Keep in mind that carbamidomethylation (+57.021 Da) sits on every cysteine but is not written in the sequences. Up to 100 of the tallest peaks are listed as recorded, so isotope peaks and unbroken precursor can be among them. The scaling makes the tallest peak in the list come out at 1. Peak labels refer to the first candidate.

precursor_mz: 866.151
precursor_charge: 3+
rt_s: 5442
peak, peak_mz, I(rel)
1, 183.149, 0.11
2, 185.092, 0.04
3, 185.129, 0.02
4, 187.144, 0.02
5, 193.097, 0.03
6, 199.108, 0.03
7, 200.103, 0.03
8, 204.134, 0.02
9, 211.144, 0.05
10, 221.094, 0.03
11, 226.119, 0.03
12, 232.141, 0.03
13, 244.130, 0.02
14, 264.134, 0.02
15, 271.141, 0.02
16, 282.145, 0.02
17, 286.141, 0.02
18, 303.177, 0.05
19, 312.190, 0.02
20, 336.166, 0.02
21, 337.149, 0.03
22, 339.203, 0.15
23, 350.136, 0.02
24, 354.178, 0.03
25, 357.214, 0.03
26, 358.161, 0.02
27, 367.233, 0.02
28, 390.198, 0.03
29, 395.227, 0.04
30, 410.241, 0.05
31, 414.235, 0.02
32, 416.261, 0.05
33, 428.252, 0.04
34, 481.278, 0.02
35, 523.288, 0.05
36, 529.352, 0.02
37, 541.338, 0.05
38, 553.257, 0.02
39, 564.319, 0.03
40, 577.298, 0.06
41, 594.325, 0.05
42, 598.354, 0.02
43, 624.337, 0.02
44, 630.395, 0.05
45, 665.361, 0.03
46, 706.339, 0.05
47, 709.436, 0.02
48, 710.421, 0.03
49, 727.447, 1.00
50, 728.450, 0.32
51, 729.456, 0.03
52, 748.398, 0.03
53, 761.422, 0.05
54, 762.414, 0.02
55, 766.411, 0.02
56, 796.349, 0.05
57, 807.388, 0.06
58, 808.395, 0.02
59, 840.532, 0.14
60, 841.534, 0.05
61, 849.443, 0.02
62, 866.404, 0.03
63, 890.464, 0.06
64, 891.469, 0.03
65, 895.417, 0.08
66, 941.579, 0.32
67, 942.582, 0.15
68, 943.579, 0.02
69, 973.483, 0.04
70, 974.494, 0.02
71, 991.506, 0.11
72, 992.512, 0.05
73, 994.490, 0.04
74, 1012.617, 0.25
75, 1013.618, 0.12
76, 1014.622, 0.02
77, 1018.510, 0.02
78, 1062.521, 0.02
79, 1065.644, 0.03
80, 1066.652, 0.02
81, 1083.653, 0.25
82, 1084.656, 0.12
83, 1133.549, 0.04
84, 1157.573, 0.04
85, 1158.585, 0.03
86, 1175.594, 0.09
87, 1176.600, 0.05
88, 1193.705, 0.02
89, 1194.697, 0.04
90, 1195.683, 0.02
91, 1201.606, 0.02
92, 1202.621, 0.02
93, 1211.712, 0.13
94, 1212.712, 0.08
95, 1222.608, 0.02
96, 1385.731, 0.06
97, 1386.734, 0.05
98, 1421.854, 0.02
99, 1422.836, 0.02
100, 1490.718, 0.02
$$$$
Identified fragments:
183.15,internal-PI-CO
185.09,internal-PS
185.13,b(2)+
193.10,internal-GY-CO
199.11,internal-TP
200.10,internal-QA
211.14,internal-PI
221.09,internal-GY
232.14,y(2)+
244.13,internal-KD
264.13,internal-PSP-H2O
271.14,internal-QAA
282.15,internal-PSP
286.14,internal-DLG
303.18,y(3)+
312.19,internal-TIP
339.20,internal-PIQ
350.14,internal-GYE
357.21,internal-IKD
395.23,internal-PSPI
410.24,b(4)-H2O+
414.24,internal-KDLG
416.26,y(4)+
428.25,b(4)+
481.28,internal-PIQAA
523.29,internal-PSPIQ
529.35,y(5)+
541.34,b(5)+
594.33,internal-PSPIQA
598.35,b(6)+
630.40,y(6)+
709.44,y(7)-H2O+
710.42,y(7)-NH3+
727.45,y(7)+
728.45,y(7)+ 13C
729.46,y(7)+ 13C2
748.40,b(14)-H2O++
761.42,b(7)+
840.53,y(8)+
841.53,y(8)+ 13C
890.46,b(8)+
891.47,b(8)+ 13C
941.58,y(9)+
942.58,y(9)+ 13C
943.58,y(9)+ 13C2
991.51,b(9)+
992.51,b(9)+ 13C
1012.62,y(10)+
1013.62,y(10)+ 13C
1014.62,y(10)+ 13C2
1065.64,y(11)-H2O+
1066.65,y(11)-H2O+ 13C
1083.65,y(11)+
1084.66,y(11)+ 13C
1157.57,b(11)-H2O+
1158.59,b(11)-H2O+ 13C
1175.59,b(11)+
1176.60,b(11)+ 13C
1193.71,y(12)-H2O+
1194.70,y(12)-NH3+
1211.71,y(12)+
1212.71,y(12)+ 13C
1385.73,b(13)+
1386.73,b(13)+ 13C
1421.85,y(14)+
Call: AIKDLGYETPSPIQAATIPTLLAGR
Probability: 0.99
Close rivals: none in contention
PTMs: none
Elemental formula: C117H194N30O36
Calculated monoisotopic mass: 2595.4272 Da
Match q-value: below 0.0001
Precursor neutral mass: 2595.431 Da
Likely co-fragmented peptide: IKLDDEQYGALEDLVVNEYGEGK, charge 3, m/z 866.43; its peaks: y(2)+ 204.13, y(4)+ 390.20, y(7)+ 796.35, y(8)+ 895.42, y(9)+ 994.49, b(10)+ 1133.55

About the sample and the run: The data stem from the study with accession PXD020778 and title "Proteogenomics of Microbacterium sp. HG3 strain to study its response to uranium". The material is from Microbacterium sp. Sample conditions: strain: HG3. Peptides were generated by digestion with trypsin. Source instrument: Q Exactive HF.